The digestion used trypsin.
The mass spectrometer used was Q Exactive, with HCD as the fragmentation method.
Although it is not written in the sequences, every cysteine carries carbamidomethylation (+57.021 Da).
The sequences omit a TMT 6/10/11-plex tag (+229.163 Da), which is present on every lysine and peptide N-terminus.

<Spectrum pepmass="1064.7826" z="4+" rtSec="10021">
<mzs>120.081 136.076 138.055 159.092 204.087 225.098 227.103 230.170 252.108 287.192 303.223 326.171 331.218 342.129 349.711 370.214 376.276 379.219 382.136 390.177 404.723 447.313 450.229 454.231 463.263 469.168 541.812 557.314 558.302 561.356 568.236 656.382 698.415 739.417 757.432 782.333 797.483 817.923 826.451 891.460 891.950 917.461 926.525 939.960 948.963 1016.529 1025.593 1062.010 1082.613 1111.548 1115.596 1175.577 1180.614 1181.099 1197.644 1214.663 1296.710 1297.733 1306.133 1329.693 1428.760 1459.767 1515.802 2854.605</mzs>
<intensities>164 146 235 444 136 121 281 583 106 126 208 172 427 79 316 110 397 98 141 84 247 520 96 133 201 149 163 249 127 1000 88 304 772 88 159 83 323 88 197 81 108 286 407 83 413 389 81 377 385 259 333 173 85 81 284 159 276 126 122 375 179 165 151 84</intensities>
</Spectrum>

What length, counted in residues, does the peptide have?
33 residues.

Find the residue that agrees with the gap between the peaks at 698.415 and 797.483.
It works out to 99.068, which fits valine (V) (residue mass 99.068).

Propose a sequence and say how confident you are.
#1 TPEVTCVVVDVSHEDPEVQFNWYVDGVEVHNAK - firm, 99%

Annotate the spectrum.
F immonium = 120.08 | Y immonium = 136.08 | W immonium = 159.09 | int. SH = 225.10 | int. PE = 227.10 | cleaved tag = 230.17 | int. HN = 252.11 | a1 = 303.22 | int. PEV = 326.17 | b1 = 331.22 | int. EDP = 342.13 | y4^2 = 349.71 | y1 = 376.28 | int. HED = 382.14 | int. QFN = 390.18 | y2 = 447.31 | int. PEVQ = 454.23 | int. SHED = 469.17 | y8^2 = 541.81 | b3 = 557.31 | y3 = 561.36 | b4 = 656.38 | y4 = 698.42 | b5-H2O = 739.42 | b5 = 757.43 | y5 = 797.48 | b13-H2O^2 = 817.92 | b6 = 917.46 | y6 = 926.53 | b15-H2O^2 = 939.96 | b15^2 = 948.96 | b7 = 1016.53 | y7 = 1025.59 | b17^2 = 1062.01 | y8 = 1082.61 | b18^2 = 1111.55 | b8 = 1115.60 | b19^2 = 1175.58 | y9 = 1197.64 | b9 = 1214.66 | y10 = 1296.71 | b21^2 = 1306.13 | b10 = 1329.69 | b11 = 1428.76 | y11 = 1459.77 | b12 = 1515.80

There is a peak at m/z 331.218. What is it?
The signal at m/z 331.218 corresponds to b1, namely the first residue (T), charge 1+.

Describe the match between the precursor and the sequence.
The calculated m/z comes out at 1064.7807, for an error of +1.8 ppm.

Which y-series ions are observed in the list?
y1, y2, y3, y4, y5, y6, y7, y8, y9, y10 and y11.

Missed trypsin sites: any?
Count: 0.